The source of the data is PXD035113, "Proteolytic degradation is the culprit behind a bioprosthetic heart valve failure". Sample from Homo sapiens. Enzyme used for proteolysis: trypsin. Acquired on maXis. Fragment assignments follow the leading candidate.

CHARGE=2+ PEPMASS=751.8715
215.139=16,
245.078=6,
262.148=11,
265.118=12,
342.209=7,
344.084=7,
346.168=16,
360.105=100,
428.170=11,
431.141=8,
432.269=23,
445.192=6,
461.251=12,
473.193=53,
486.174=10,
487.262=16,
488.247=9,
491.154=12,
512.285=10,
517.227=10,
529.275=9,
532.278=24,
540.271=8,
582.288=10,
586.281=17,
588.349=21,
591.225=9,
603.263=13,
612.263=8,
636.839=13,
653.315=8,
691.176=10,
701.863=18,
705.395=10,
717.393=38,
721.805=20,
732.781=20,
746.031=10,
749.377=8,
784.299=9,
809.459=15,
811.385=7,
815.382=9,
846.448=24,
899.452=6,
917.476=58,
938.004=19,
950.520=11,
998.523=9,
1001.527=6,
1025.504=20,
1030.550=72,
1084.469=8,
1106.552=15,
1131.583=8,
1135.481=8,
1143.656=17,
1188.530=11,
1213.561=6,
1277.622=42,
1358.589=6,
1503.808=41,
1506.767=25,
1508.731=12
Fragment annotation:
  262.15 y2
  588.35 y5
  717.39 y6
  846.45 y7
  917.48 y8
  1030.55 y9
  1143.66 y10
  245.08 b2
  360.11 b3
  473.19 b4
  586.28 b5
  899.45 y8-H2O
  445.19 a4
Possible identities:
1. DEDIIAEENIVSR - secure, 99%
Calculated monoisotopic mass: 1501.7260 Da
Bonds covered: 8 of 12
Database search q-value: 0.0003
Source protein: Complement C3 (C3, P01024)
Residues: 752-764
Species: Homo sapiens
Precursor neutral mass: 1501.728 Da
Specificity: one end was not made by the enzyme